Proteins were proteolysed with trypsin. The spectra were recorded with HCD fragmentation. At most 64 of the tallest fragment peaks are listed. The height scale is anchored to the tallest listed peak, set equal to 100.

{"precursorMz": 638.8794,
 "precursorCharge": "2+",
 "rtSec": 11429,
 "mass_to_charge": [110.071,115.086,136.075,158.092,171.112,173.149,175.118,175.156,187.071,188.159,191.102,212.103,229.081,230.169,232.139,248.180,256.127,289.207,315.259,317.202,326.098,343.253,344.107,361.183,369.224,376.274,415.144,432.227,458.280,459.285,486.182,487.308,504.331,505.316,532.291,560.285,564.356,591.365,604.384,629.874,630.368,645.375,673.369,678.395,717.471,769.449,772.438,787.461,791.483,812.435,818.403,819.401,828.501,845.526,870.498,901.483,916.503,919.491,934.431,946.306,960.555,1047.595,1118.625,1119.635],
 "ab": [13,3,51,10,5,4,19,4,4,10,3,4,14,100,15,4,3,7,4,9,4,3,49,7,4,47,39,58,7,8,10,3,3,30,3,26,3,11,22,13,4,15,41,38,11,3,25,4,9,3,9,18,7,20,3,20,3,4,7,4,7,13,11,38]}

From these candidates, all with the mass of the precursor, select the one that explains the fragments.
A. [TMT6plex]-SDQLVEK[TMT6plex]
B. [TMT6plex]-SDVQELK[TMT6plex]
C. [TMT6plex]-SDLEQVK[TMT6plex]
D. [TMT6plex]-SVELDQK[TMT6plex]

Choice A ([TMT6plex]-SDQLVEK[TMT6plex]).

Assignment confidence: confident, 99%
Interpreted peaks:
whole tag 230.169
a1 289.207
b1 317.202
y1 376.274
b2 432.227
y2-H2O 487.308
y2 505.316
a3 532.291
b3 560.285
y3 604.384
prec-H2O^2+ 629.874
prec-NH3^2+ 630.368
a4 645.375
b4 673.369
y4 717.471
b5 772.438
y5-NH3 828.501
y5 845.526
b6 901.483
y6 960.555